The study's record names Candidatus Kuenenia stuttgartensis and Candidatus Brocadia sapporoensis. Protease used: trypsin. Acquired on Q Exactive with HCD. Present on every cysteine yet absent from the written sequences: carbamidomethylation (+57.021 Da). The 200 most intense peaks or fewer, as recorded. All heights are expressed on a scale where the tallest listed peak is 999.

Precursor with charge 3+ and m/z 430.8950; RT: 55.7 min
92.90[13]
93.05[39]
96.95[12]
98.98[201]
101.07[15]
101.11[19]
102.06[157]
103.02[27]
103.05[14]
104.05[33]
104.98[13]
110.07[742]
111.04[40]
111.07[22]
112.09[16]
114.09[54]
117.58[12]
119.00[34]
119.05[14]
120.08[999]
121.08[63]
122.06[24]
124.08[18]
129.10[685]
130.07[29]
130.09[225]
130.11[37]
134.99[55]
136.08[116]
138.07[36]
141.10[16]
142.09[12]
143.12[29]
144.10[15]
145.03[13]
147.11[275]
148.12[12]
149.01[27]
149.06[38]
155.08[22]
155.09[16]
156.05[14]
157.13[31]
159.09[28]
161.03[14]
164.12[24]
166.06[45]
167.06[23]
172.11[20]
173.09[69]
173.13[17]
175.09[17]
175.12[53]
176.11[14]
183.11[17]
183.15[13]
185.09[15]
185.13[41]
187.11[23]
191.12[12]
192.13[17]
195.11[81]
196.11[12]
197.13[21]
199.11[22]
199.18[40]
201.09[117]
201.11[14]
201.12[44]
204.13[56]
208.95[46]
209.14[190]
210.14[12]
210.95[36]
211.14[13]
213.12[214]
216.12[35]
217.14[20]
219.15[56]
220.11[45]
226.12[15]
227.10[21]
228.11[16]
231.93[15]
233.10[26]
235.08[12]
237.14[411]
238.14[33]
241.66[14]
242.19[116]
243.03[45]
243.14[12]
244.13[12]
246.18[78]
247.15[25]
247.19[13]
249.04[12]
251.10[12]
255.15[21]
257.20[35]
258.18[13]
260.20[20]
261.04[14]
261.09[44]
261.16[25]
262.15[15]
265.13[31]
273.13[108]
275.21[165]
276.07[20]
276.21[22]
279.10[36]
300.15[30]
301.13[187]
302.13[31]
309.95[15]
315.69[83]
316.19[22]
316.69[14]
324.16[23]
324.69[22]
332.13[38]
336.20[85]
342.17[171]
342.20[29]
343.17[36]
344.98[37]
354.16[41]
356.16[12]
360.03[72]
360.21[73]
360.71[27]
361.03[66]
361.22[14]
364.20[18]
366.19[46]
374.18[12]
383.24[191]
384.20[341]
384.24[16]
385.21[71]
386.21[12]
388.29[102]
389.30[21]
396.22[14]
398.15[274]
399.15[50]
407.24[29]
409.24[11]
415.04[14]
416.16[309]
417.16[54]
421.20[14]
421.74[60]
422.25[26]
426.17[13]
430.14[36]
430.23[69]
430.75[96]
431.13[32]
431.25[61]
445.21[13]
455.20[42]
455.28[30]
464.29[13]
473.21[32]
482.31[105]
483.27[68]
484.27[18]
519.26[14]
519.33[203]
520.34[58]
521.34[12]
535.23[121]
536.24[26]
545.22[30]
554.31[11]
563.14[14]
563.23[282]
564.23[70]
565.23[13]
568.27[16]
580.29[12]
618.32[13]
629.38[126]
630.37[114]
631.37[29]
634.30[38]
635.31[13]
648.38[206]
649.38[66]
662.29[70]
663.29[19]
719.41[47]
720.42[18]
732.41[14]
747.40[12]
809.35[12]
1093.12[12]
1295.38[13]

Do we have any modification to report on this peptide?
The answer is no.

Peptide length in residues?
Peptide length = 10 residues.

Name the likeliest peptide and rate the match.
HYDFVFVHVK
Assignment confidence: 99%

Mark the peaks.
mz,ion
120.08,imm. F
110.07,imm. H
129.10,y1-H2O+
384.20,internal FVH
416.16,b3+
563.23,b4+
147.11,y1+
398.15,b3-H2O+
130.09,y1-NH3+
383.24,y3+
301.13,b2+
629.38,y5+
535.23,a4+
136.08,imm. Y
273.13,a2+
482.31,y4+
336.20,internal VHV
246.18,y2+
385.21,y9+++
564.23,b4+ 13C
662.29,b5+
121.08,imm. F 13C
417.16,b3+ 13C
399.15,b3-H2O+ 13C
634.30,a5+
130.11,y1-H2O+ 13C
302.13,b2+ 13C
545.22,b4-H2O+
536.24,a4+ 13C
111.07,imm. H 13C
663.29,b5+ 13C
101.11,imm. K
192.13,y3++
384.24,y3+ 13C
241.66,y4++
565.23,b4+ 13C2
247.19,y2+ 13C
426.17,internal YDF
148.12,y1+ 13C